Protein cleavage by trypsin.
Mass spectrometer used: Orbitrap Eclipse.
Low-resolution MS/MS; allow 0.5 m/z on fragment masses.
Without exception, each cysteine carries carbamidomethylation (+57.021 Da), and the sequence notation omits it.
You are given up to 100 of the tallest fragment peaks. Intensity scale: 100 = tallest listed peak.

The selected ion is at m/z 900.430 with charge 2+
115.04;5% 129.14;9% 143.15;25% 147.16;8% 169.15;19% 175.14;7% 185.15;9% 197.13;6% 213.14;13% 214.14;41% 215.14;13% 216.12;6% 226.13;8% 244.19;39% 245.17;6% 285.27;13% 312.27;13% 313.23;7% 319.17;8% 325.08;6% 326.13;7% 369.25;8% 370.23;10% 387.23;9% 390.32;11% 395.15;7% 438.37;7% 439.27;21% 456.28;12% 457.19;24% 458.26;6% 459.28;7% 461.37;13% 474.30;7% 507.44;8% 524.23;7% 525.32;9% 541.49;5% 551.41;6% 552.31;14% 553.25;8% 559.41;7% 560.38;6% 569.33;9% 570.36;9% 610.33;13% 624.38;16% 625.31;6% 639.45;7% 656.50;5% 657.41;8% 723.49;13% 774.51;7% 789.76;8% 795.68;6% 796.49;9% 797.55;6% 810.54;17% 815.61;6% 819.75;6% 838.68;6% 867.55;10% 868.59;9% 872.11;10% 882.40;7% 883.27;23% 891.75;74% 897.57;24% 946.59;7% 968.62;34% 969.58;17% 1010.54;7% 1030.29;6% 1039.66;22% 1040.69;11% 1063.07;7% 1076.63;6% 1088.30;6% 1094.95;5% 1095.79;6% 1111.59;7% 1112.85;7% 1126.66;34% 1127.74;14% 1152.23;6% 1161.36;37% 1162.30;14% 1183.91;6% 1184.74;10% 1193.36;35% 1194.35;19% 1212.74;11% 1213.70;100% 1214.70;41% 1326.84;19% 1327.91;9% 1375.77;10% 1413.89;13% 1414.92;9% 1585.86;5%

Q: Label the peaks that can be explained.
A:
* 175.14 = y1
* 214.14 = y2-18
* 319.17 = y3
* 369.25 = b4-18
* 370.23 = b4-17
* 387.23 = b4
* 390.32 = y4
* 456.28 = b5-18
* 457.19 = b5-17
* 458.26 = b5-17 13C
* 461.37 = y5
* 474.30 = b5
* 559.41 = a6
* 569.33 = b6-18
* 624.38 = y6
* 625.31 = y6 13C
* 656.50 = b7-18
* 657.41 = b7-17
* 723.49 = y7
* 810.54 = y8
* 815.61 = b9-17
* 891.75 = precursor-18^2
* 897.57 = y9
* 968.62 = y10
* 969.58 = y10 13C
* 1039.66 = y11
* 1040.69 = y11 13C
* 1126.66 = y12
* 1127.74 = y12 13C
* 1213.70 = y13
* 1214.70 = y13 13C
* 1326.84 = y14
* 1327.91 = y14 13C
* 1413.89 = y15
* 1414.92 = y15 13C

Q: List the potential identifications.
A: QSGNSISSAASSVYAASGR
ID confidence: 99%

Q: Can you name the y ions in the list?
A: y1, y3, y4, y5, y6, y7, y8, y9, y10, y11, y12, y13, y14 and y15.

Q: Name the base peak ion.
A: The signal at m/z 1213.70 corresponds to y13, namely the last 13 residues (SSAASSVYAASGR), charge 1+.